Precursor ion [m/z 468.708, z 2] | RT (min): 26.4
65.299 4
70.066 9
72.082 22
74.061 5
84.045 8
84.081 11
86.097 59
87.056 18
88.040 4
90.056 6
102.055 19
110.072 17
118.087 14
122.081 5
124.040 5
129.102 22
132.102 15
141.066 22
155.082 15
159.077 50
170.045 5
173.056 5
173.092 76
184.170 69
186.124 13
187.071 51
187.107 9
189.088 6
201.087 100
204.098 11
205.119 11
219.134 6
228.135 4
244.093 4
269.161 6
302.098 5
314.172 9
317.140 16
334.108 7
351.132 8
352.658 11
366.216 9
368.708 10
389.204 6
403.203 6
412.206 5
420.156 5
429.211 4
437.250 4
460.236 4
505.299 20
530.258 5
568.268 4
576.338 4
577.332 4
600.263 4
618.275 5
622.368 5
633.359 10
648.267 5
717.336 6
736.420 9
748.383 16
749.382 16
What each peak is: 74.06 = imm. T, 84.05 = imm. E-H2O, 86.10 = imm. L/I, 87.06 = imm. N, 90.06 = y1, 102.06 = imm. E, 173.09 = a2, 187.07 = y2-NH3, 201.09 = b2, 204.10 = y2, 314.17 = b3, 334.11 = y3-NH3, 351.13 = y3, 420.16 = int(NGTM[Oxidation]), 568.27 = b6-H2O
Top hit: AEINGTM[Oxidation]NA [very high, 99%]
Mods: oxidation on M7 | Molecular formula: C36H61N11O16S | Share of listed intensity explained: 42% | Bond coverage: 5 of 8 | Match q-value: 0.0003 | Source protein: Septin-6 (SEPTIN6, Q14141) | Precursor neutral mass: 935.401 Da
Further peaks fit a co-eluting peptide: GEDGAGKTSL [z=2] - 132.10 = y1, 219.13 = y2, 302.10 = b3, 505.30 = y5, 576.34 = y6, 633.36 = y7, 748.38 = y8

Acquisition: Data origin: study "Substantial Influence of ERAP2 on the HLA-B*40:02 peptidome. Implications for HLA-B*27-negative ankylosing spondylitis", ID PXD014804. Derived from Homo sapiens. Sample conditions: strain: HMy2.C1R transfected with HLA-B*40:02; material: B lymphoblastoid cells; extract: HLA class I-bound peptides (W6/32 immunoaffinity, acid elution). These are peptides measured without any protease digest. Instrument used: Q Exactive. Fragmentation used: HCD.